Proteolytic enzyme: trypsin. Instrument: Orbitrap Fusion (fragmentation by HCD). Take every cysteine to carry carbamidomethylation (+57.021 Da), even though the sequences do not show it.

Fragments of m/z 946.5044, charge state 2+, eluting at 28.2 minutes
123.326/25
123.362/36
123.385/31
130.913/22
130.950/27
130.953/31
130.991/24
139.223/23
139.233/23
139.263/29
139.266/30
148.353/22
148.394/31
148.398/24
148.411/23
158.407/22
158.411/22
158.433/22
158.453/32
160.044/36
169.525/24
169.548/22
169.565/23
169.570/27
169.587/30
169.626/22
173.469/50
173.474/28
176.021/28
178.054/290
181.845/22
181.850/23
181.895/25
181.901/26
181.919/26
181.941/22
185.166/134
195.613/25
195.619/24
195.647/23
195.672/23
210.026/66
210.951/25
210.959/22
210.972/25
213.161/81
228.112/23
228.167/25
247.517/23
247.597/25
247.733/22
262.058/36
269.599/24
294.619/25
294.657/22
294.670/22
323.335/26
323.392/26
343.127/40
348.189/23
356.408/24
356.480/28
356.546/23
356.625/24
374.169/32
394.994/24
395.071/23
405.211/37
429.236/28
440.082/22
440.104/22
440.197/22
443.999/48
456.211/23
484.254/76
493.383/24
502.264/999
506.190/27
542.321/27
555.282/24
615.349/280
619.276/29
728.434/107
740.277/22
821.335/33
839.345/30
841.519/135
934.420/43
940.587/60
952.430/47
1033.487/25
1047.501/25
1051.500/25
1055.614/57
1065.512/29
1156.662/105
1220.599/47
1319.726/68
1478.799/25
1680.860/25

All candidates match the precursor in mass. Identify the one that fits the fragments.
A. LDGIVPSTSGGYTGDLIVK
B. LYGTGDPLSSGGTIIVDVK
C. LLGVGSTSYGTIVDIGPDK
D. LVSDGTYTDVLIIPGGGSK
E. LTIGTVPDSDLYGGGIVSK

D fits best.

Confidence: firm
Peak assignments: y6 = 502.264, y7 = 615.349, y9 = 841.519, a2 = 185.166, y8 = 728.434, y12 = 1156.662, b2 = 213.161, y6-H2O = 484.254, y13 = 1319.726, y10 = 940.587, y11 = 1055.614, b9 = 952.430, b9-H2O = 934.420, y5 = 405.211, TDVL internal = 429.236, b10-H2O = 1033.487, b10 = 1051.500, b6-H2O = 555.282, y4 = 348.189